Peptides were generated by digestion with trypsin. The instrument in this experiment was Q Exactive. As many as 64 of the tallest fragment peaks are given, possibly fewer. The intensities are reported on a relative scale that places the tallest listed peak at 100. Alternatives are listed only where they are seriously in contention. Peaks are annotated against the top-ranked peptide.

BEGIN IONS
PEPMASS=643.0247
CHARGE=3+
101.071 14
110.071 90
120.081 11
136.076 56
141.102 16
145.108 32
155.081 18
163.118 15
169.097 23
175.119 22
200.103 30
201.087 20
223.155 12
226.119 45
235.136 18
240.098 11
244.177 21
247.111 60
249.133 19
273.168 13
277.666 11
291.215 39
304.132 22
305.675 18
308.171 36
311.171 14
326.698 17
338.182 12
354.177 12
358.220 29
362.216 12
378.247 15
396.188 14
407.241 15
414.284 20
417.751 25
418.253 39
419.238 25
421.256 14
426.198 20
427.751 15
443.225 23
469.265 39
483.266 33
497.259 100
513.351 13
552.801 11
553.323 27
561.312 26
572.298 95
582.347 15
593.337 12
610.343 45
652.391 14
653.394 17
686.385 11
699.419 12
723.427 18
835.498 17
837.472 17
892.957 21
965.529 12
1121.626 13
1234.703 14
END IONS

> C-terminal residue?
A, alanine.

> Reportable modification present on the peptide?
Yes. To be listed: an iTRAQ 4-plex tag on the N-terminus.

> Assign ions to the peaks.
y4+ = 443.225, b1+ = 273.168, b3+ = 497.259, b3++ = 249.133, b4+ = 610.343, b4++ = 305.675, b5+ = 723.427, b5++ = 362.216, b6+ = 837.472, b6++ = 419.238, b7+ = 965.529, b7++ = 483.266, b9+ = 1121.626, b9++ = 561.312, b10+ = 1234.703, b11++ = 686.385, y2-H2O+ = 200.103, y2-NH3+ = 201.087, y4-NH3+ = 426.198, b9-NH3++ = 552.801, a3+ = 469.265, a4+ = 582.347, internal-GIH = 308.171, internal-SHI = 338.182, internal-PQQ = 354.177, internal-VGIH = 407.241, internal-GIHI = 421.256, Q immonium = 101.071, H immonium = 110.071, tag ion = 145.108

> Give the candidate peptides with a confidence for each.
[iTRAQ4plex]-QSHILNQVGIHIPQQA [99%]

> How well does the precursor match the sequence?
By calculation the m/z is 643.0259, which means an error of -1.8 ppm.

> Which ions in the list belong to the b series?
b1, b3, b4, b5, b6, b7, b9, b10 and b11.